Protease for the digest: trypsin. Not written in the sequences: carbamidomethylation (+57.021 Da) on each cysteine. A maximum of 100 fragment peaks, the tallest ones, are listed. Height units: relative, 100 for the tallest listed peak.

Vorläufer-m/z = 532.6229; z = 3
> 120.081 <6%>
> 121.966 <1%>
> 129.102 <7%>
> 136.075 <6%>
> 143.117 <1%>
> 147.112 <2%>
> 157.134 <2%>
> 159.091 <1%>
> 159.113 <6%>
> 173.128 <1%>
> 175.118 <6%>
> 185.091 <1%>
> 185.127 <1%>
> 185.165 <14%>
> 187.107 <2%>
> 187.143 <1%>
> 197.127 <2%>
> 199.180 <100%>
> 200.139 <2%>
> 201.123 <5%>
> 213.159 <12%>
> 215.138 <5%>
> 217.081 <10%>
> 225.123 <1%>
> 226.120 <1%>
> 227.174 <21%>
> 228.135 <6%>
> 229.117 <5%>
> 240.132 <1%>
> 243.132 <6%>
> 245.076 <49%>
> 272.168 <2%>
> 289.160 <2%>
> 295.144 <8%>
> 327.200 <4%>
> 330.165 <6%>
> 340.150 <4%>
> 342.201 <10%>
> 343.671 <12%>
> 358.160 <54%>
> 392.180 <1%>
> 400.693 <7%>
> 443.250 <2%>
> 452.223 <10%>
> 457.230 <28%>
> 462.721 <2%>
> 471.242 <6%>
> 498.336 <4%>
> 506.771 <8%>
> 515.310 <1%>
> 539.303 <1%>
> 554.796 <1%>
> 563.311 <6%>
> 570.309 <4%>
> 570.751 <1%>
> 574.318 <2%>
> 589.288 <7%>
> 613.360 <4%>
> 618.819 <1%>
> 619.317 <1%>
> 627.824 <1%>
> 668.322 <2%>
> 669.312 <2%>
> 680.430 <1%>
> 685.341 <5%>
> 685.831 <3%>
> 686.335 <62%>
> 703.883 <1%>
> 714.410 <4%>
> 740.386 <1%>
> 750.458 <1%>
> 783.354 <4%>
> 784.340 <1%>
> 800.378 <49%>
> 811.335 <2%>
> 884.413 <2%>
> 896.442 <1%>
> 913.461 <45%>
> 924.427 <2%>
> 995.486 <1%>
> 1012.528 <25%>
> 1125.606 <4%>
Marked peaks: 136.075 [immonium Y], 175.118 [y1], 185.165 [IV-CO internal], 199.180 [a2], 200.139 [IN-CO internal], 201.123 [ID-CO internal], 213.159 [IV internal], 215.138 [EI-CO internal], 217.081 [DE-CO internal], 225.123 [EI-H2O internal], 227.174 [b2], 228.135 [IN internal], 229.117 [ID internal], 243.132 [EI internal], 245.076 [DE internal], 289.160 [y2], 295.144 [y4²⁺], 327.200 [VIN internal], 340.150 [IDE-H2O internal], 342.201 [b3], 343.671 [y5²⁺], 358.160 [IDE internal], 392.180 [y6-NH3²⁺], 400.693 [y6²⁺], 443.250 [a4], 452.223 [y3], 457.230 [y7²⁺], 471.242 [b4], 506.771 [y8²⁺], 554.796 [y9-NH3²⁺], 563.311 [y9²⁺], 589.288 [y4], 618.819 [y10-H2O²⁺], 619.317 [y10-NH3²⁺], 627.824 [y10²⁺], 669.312 [y5-NH3], 685.341 [y11²⁺], 686.335 [y5], 783.354 [y6-NH3], 800.378 [y6], 896.442 [y7-NH3], 913.461 [y7], 1012.528 [y8], 1125.606 [y9]
First choice: LIDEIVINPHYNR (99%)
PTMs: none | Elemental formula: C72H114N20O21 | Theoretical neutral mass: 1594.8467 Da | Precursor mass error: +0.1 ppm | Explained intensity: 88% | Bonds covered: 11 of 12 | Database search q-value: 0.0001 | Neutral mass: 1594.847 Da